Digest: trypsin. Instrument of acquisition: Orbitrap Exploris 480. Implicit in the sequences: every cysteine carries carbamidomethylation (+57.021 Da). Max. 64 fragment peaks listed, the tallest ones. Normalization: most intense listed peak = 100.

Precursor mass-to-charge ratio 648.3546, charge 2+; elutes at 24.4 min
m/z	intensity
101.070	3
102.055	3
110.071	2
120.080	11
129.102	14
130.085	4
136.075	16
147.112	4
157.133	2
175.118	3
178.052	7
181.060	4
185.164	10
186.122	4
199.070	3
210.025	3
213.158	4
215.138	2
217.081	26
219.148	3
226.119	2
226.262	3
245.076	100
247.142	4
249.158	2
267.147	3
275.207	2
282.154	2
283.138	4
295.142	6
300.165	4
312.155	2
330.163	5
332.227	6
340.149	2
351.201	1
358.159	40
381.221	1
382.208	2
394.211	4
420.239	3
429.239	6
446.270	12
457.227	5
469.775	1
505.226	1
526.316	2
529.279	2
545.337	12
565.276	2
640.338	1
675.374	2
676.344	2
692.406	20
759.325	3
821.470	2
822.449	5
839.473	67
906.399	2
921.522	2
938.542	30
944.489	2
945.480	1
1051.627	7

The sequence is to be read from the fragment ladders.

Precursor record: m/z 648.3546 | charge 2+ | neutral mass 1294.695 Da.

Series: y; read from: C-terminus; start: water plus a proton (19.018):
y1 147.112: +128.094 = K
y2 275.207: +128.095 = K
y3 332.227: +57.020 = G
y4 446.270: +114.043 = N
y5 545.337: +99.067 = V
y6 692.406: +147.069 = F
y7 839.473: +147.067 = F
y8 938.542: +99.069 = V
y9 1051.627: +113.085 = L/I
From: last y ion; to: whole peptide (MH+); difference: 244.07 = perhaps D + E, or M(+15.99) + P (order unknown)

b ions: N-terminus first, starting mass one proton (1.007):
b2 245.076: +244.069 = perhaps D + E, or M(+15.99) + P (order unknown)
b3 358.159: +113.083 = L/I
b4 457.227: +99.068 = V

So far the sequence reads [244.069]LVFFVNGKK, with masses in place of the unread parts. I and L are not distinguished.

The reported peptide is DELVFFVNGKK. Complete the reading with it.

- DE: calculated 244.070, observed 244.069
Peptide mass: 1294.692 Da (calculated).

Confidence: very high, 99%
Peaks accounted for: 102.055: imm. E, 120.080: imm. F, 129.102: y1-H2O, 130.085: y1-NH3, 147.112: y1, 185.164: LV-CO internal, 186.122: GK internal, 213.158: LV internal, 217.081: a2, 219.148: VF-CO internal, 245.076: b2, 247.142: VF internal, 267.147: FF-CO internal, 275.207: y2, 295.142: FF internal, 300.165: NGK internal, 330.163: a3, 332.227: y3, 340.149: b3-H2O, 358.159: b3, 394.211: VFF internal, 420.239: y7++, 429.239: y4-NH3, 446.270: y4, 457.227: b4, 469.775: y8++, 526.316: y9++, 545.337: y5, 675.374: y6-NH3, 692.406: y6, 822.449: y7-NH3, 839.473: y7, 921.522: y8-NH3, 938.542: y8, 1051.627: y9